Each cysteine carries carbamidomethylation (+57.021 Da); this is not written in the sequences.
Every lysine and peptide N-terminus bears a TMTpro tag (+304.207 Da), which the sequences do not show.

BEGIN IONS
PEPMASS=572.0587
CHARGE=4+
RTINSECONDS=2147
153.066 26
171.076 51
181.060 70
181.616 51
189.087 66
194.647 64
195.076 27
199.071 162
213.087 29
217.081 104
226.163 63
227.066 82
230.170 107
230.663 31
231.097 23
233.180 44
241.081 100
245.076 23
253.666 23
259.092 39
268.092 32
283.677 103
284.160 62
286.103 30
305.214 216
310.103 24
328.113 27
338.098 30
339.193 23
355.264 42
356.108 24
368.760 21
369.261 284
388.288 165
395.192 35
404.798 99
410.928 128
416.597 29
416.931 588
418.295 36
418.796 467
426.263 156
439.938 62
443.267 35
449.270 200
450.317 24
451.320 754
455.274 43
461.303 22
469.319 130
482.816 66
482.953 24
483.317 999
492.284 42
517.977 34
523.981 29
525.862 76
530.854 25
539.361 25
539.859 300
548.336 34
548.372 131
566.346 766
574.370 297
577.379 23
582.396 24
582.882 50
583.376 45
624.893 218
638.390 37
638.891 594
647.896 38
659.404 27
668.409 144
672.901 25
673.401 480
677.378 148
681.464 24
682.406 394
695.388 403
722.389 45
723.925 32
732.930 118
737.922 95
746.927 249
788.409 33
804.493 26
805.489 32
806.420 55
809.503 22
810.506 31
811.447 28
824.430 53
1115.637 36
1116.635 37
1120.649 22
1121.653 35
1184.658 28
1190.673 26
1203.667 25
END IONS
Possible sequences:
  KVELS(+79.97)ESEEDK | fair
  KVELSES(+79.97)EEDK | speculative
Localization is not certain.
Source protein: Serine/arginine repetitive matrix protein 1 (SRRM1, Q8IYB3) | Location: 459-469 | Protein's organism: Homo sapiens
Annotated peaks under the best match: 189.087 [ES-28 internal], 199.071 [ES-18 internal], 217.081 [ES internal], 226.163 [y1^2], 227.066 [ED-18 internal], 231.097 [EE-28 internal], 241.081 [EE-18 internal], 245.076 [ED internal], 259.092 [EE internal], 283.677 [y2^2], 305.214 [whole tag], 339.193 [y3-18^2], 369.261 [b1^2], 418.796 [b2^2], 451.320 [y1], 483.317 [b3^2], 530.854 [b4-18^2], 539.859 [b4^2], 548.336 [y2-18], 566.346 [y2], 574.370 [b5-98^2], 638.891 [b6-98^2], 677.378 [y3-18], 682.406 [b7-98^2], 695.388 [y3], 722.389 [b7-18^2], 746.927 [b8-98^2], 806.420 [y4-18], 811.447 [b9-98^2], 824.430 [y4]

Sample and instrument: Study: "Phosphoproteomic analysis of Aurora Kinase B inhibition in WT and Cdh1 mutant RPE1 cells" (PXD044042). The sample material stems from Homo sapiens. Sample conditions: strain: RPE1; material: cells; tmt mix: wild type and Cdh1 mutant, barasertib and untreated. The protein sample was treated with trypsin for digestion. The measurements used Orbitrap Eclipse as the mass spectrometer and HCD for fragmentation.